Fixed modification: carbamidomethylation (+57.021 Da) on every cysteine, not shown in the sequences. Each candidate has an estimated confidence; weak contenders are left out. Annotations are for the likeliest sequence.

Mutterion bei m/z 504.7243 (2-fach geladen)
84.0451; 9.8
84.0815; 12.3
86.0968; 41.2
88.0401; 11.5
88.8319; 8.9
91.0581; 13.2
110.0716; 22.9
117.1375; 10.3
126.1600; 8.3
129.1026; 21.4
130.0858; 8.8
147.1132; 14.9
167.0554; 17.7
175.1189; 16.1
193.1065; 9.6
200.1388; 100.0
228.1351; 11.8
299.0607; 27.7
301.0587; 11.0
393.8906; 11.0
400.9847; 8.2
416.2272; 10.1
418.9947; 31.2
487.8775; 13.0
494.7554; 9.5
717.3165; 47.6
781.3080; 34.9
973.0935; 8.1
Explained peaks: 175.1189 = y1 +R, 781.3080 = y7, 228.1351 = b2 +NI, 416.2272 = y4-64, 717.3165 = y7-64, 200.1388 = a2, 86.0968 = imm(L/I), 88.0401 = imm(D)
Proposed sequence: NIDADTGM[Oxidation]R 0.85
Molecular formula: C38H65N13O17S | Monoisotopic mass: 1007.4342 Da | Error: -0.2 ppm | Intensity explained: 50% | Bonds covered: 2 of 8 | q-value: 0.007 | From protein: Flotillin-like protein FloA (floA, A0ABM5LZ58) | Observed mass: 1007.434 Da

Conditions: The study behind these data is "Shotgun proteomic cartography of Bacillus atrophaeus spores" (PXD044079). The sample was obtained from Bacillus atrophaeus ATCC 9372. Cleavage enzyme: trypsin. Measurements were performed with Q Exactive HF as the instrument.